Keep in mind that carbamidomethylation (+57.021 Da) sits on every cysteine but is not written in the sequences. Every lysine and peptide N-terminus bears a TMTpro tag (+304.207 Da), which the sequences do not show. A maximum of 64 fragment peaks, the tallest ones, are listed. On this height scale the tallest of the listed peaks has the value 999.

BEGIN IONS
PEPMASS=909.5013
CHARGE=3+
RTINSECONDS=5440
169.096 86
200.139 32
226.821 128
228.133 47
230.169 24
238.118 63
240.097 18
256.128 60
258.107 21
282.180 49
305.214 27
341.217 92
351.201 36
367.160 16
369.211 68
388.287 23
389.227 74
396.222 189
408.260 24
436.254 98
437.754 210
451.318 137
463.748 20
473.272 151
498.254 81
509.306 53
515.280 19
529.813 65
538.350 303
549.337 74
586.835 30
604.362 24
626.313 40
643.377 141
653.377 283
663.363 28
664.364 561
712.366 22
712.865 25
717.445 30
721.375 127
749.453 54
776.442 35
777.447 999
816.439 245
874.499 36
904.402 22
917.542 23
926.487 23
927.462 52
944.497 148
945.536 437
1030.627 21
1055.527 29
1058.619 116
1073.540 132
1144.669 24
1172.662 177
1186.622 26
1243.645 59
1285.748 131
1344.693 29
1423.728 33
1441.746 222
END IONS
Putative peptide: MIDLPALNLPTGLEQYDSK
Estimated probability: 0.99
Modified residues: only the fixed ones; Formula: C110[13C]14H202N24[15N]4O37S; Calculated monoisotopic mass: 2725.4857 Da; Precursor mass error: -1.3 ppm; Share of listed intensity explained: 83%; Protein match: Protein BatD (batD, Q6MJI6); Protein's organism: Bdellovibrio bacteriovorus; Observed mass: 2725.482 Da
Interpreted peaks: 169.096 [int PA], 200.139 [int LN-CO], 228.133 [int LN], 238.118 [int PTG-H2O], 240.097 [int EQ-H2O], 256.128 [int PTG], 258.107 [int EQ], 282.180 [int LPA], 305.214 [whole tag], 341.217 [int LNL], 369.211 [int LPTG], 396.222 [int PALN], 408.260 [a1], 436.254 [b1], 451.318 [y1], 463.748 [y5-H2O++], 498.254 [int PTGLE], 509.306 [int PALNL], 538.350 [y2], 549.337 [b2], 626.313 [int PTGLEQ], 653.377 [y3], 664.364 [b3], 712.366 [y10-H2O++], 712.865 [y10-NH3++], 721.375 [y10++], 749.453 [a4], 777.447 [b4], 816.439 [y4], 874.499 [b5], 917.542 [a6], 926.487 [y5-H2O], 944.497 [y5], 945.536 [b6], 1030.627 [a7], 1055.527 [y6-H2O], 1058.619 [b7], 1073.540 [y6], 1144.669 [a8], 1172.662 [b8], 1186.622 [y7], 1243.645 [y8], 1285.748 [b9], 1344.693 [y9], 1423.728 [y10-H2O], 1441.746 [y10]

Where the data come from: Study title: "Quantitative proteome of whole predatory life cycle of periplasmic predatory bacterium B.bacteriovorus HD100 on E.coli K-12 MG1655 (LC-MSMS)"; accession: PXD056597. Species sampled: Bdellovibrio bacteriovorus HD100. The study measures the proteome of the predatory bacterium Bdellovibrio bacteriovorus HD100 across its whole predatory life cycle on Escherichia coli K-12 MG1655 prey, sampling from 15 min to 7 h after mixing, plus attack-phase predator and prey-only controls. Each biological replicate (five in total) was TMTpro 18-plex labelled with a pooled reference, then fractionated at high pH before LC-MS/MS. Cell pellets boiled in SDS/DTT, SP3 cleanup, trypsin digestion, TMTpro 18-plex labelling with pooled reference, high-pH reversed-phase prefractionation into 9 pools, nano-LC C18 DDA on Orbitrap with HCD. Experimental condition: strain: HD100 and K-12 MG1655; material: cell pellet; genotype: wild type; medium: Ca/HEPES buffer. Proteolytic enzyme: trypsin. The instrument in this experiment was Orbitrap Fusion Lumos.